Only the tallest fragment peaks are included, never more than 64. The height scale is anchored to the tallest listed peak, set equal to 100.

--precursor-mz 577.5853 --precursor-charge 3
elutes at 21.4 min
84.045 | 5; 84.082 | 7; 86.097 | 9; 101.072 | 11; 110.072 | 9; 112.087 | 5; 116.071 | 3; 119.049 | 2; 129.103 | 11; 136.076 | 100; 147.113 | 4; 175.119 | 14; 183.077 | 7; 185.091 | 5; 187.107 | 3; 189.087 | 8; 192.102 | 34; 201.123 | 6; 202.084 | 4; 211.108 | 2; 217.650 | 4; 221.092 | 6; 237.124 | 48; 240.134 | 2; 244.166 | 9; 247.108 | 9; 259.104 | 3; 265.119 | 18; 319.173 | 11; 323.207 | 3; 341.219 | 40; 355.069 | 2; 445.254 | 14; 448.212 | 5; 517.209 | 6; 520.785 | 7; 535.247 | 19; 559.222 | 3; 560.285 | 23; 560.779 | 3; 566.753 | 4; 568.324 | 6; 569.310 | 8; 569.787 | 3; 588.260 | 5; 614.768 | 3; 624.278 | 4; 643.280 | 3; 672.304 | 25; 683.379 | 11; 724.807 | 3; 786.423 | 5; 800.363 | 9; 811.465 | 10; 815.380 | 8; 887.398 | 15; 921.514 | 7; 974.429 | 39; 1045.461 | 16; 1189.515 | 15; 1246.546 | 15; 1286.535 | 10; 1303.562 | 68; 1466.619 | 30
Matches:
1. YTYGGGSASSQHSEGSR (near certain)
Molecular formula: C70H103N23O29; Precursor mass error: +2.8 ppm; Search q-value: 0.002; Protein: Segment polarity protein dishevelled homolog DVL-2 (DVL2, O14641); Position in protein: 574-590; Protein's organism: Homo sapiens; Measured neutral mass: 1729.734 Da; Stretches of unproven order: Y1-T2, G15-S16
Annotated peaks: 84.045 imm. E-H2O; 101.072 imm. Q; 110.072 imm. H; 112.087 imm. R-NH3; 136.076 imm. Y; 175.119 y1+; 221.092 int. YG; 237.124 a2+; 247.108 b2-H2O+; 259.104 int. GGGS; 265.119 b2+; 319.173 y3+; 448.212 y4+; 535.247 y5+; 566.753 y11++; 614.768 y13-H2O++; 643.280 y14-H2O++; 672.304 y6+; 724.807 y15-H2O++; 800.363 y7+; 887.398 y8+; 974.429 y9+; 1045.461 y10+; 1189.515 y12+; 1246.546 y13+; 1286.535 y14-NH3+; 1303.562 y14+; 1466.619 y15+

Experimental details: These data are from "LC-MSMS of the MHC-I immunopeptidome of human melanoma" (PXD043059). The sample was obtained from Homo sapiens. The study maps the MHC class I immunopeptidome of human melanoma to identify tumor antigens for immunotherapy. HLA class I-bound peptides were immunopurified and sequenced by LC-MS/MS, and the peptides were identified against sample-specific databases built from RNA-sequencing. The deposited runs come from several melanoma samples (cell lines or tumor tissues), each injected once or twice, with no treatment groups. Sample details: extract: MHC class I immunoprecipitated peptides. The samples were not digested with a protease. Spectra were acquired on orbitrap.